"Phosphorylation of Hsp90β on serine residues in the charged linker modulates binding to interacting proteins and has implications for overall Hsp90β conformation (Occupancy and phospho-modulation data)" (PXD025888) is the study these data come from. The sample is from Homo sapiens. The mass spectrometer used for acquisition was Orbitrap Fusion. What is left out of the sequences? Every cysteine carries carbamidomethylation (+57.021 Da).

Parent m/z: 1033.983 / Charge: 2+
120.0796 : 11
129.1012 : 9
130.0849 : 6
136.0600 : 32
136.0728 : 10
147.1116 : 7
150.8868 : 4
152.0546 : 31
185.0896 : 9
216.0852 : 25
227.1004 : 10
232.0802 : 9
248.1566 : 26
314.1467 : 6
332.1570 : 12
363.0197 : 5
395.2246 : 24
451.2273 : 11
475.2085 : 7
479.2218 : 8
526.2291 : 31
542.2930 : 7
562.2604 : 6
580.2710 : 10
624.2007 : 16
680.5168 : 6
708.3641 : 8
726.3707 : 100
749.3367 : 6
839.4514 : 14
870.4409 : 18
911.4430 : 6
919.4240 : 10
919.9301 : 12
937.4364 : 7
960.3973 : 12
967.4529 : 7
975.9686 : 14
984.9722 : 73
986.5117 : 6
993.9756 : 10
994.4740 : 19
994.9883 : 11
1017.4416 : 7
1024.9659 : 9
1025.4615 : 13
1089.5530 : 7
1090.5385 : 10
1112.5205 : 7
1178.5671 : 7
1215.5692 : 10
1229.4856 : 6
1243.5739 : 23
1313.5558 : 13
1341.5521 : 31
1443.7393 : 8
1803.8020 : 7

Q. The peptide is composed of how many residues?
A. It has 18 residues.

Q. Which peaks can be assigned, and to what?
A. 147.1116 [y1], 248.1566 [y2], 395.2246 [y3], 542.2930 [y4], 726.3707 [y6], 839.4514 [y7], 1089.5530 [y9], 1443.7393 [y13], 919.4240 [y16++], 624.2007 [b5], 1341.5521 [b12], 129.1012 [y1-H2O], 130.0849 [y1-NH3], 708.3641 [y6-H2O], 870.4409 [y16-H3PO4++], 526.2291 [b5-H3PO4], 960.3973 [b9-H2O], 967.4529 [b10-H3PO4], 1243.5739 [b12-H3PO4], 1313.5558 [a12], 984.9722 [precursor-H3PO4++], 1024.9659 [precursor-H2O++], 1025.4615 [precursor-NH3++], 185.0896 [internal PS], 314.1467 [internal PSF-H2O], 332.1570 [internal PSF], 479.2218 [internal PSFF], 580.2710 [internal PSFFT], 120.0796 [imm(F)], 136.0728 [imm(Y)], 919.9301 [y16++ iso1], 1090.5385 [y9 iso1]

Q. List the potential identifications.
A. NDARS(+79.97)PGSISYLPSFFTK
How sure: 98%

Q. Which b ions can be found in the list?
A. b5 and b12.